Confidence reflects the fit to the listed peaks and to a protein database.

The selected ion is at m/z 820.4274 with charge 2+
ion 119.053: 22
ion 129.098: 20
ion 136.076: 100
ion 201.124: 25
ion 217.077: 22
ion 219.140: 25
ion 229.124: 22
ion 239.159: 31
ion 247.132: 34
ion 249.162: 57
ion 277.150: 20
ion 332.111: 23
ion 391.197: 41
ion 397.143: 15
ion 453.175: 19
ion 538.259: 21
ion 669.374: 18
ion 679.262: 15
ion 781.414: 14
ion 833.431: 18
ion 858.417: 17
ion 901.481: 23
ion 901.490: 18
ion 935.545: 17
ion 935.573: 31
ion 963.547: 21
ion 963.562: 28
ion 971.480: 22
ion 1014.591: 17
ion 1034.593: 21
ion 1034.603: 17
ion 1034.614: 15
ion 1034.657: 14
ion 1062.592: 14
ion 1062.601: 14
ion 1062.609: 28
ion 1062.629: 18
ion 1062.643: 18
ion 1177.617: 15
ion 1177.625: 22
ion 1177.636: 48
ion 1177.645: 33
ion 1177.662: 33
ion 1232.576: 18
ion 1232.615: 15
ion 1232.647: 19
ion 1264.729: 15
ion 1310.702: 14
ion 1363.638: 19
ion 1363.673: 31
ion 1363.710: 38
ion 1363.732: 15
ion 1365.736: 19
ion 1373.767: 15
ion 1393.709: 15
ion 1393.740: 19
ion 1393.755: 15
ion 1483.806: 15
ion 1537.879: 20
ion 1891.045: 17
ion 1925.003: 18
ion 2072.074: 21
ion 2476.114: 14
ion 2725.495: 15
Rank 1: YLNFIRGVVDSEDL
Estimated confidence: firm, 99%
Mods: none; Molecular formula: C74H114N18O24; Calculated monoisotopic mass: 1638.8253 Da; Backbone bonds with an ion: 7 of 13; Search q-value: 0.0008; Order not shown by the fragments: Y1-L2, I5-V8, S11-E12, D13-L14
Fragment assignments:
y(2)+ +DL 247.132
y(12)+ 1363.673
b(2)+ +YL 277.150
b(3)+ +N 391.197
b(4)+ +F 538.259
b(8)+ 963.547
b(9)+ +V 1062.609
b(10)+ +D 1177.636
b(12)+ +SE 1393.709
y(2)-H2O+ 229.124
y(9)-H2O+ 971.480
y(11)-NH3+ 1232.615
a(2)+ 249.162
a(8)+ 935.545
a(9)+ 1034.614
DSE internal 332.111
immonium Y 136.076

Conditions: Sample origin: Homo sapiens. Conditions of this sample: run type: fraction series; strain: IHW09063; material: HLA-homozygous B lymphoblastoid cells; medium: RPMI with 15% fetal bovine serum and sodium pyruvate; extract: HLA-DQ-bound peptides (SPVL3 antibody affinity eluate); fraction: RP-HPLC fraction 25. No digest: the peptides were measured without adding a protease. Mass spectrometer: TripleTOF 5600.